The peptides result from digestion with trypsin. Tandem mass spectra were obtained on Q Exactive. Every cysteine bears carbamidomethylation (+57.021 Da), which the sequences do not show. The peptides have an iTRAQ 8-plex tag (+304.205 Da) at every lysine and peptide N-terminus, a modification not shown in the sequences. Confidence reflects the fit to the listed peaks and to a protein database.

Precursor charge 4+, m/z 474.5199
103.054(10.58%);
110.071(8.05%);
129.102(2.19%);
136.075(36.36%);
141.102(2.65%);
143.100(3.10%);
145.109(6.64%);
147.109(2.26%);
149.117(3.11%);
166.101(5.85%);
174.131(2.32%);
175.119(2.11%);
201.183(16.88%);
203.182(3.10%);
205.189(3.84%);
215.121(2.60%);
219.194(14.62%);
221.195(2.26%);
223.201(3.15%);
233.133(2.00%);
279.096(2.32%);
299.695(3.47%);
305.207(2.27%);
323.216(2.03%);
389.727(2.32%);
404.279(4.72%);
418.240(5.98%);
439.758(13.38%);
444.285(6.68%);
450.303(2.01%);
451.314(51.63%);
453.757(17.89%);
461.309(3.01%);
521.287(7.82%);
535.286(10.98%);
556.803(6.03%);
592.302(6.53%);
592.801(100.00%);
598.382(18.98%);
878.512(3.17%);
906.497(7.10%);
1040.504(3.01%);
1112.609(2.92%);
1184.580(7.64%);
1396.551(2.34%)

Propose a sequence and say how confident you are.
{"RPGYGAYDIFK": 0.99}

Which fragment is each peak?
| m/z | ion |
|---|---|
| 136.075 | Y immonium |
| 279.096 | internal-YD |
| 299.695 | y2^2 |
| 389.727 | b4^2 |
| 418.240 | b5^2 |
| 451.314 | y1 |
| 453.757 | b6^2 |
| 461.309 | b1 |
| 535.286 | b7^2 |
| 592.801 | b8^2 |
| 598.382 | y2 |
| 878.512 | a6 |
| 906.497 | b6 |
| 1184.580 | b8 |

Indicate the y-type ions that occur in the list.
y1 and y2.